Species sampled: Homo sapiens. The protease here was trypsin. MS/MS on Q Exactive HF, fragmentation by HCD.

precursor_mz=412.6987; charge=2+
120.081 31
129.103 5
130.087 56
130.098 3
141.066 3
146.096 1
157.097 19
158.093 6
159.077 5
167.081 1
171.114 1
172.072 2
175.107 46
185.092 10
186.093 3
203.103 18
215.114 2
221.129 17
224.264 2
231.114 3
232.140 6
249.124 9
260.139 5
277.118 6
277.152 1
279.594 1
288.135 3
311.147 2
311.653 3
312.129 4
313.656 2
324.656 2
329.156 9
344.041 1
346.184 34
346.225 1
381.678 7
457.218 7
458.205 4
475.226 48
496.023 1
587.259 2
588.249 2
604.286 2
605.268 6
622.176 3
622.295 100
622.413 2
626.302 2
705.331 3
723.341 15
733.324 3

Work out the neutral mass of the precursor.
By the relation M = (m/z − 1.00728) × 2, M is 823.383 Da.

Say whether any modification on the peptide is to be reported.
No.

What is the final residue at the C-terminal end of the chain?
That is arginine (R).

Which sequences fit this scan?
TTFENGR
Probability: 99%

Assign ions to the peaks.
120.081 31 immonium F
129.103 5 ?
130.087 56 ?
130.098 3 ?
141.066 3 ?
146.096 1 ?
157.097 19 ?
158.093 6 y1-NH3
159.077 5 ?
167.081 1 ?
171.114 1 ?
172.072 2 internal NG
175.107 46 a2
185.092 10 b2-H2O
186.093 3 ?
203.103 18 b2
215.114 2 y2-NH3
221.129 17 internal TF-CO
224.264 2 ?
231.114 3 internal TF-H2O
232.140 6 y2
249.124 9 internal TF
260.139 5 ?
277.118 6 internal FE
277.152 1 ?
279.594 1 ?
288.135 3 ?
311.147 2 ?
311.653 3 y5²⁺
312.129 4 ?
313.656 2 ?
324.656 2 ?
329.156 9 y3-NH3
344.041 1 ?
346.184 34 y3
346.225 1 ?
381.678 7 ?
457.218 7 y4-H2O
458.205 4 ?
475.226 48 y4
496.023 1 ?
587.259 2 ?
588.249 2 ?
604.286 2 y5-H2O
605.268 6 y5-NH3
622.176 3 ?
622.295 100 y5
622.413 2 ?
626.302 2 ?
705.331 3 y6-H2O
723.341 15 y6
733.324 3 ?

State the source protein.
Apolipoprotein D (APOD, P05090), residues 54 to 60.

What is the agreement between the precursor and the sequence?
The m/z calculates to 412.6985, so the error is +0.5 ppm.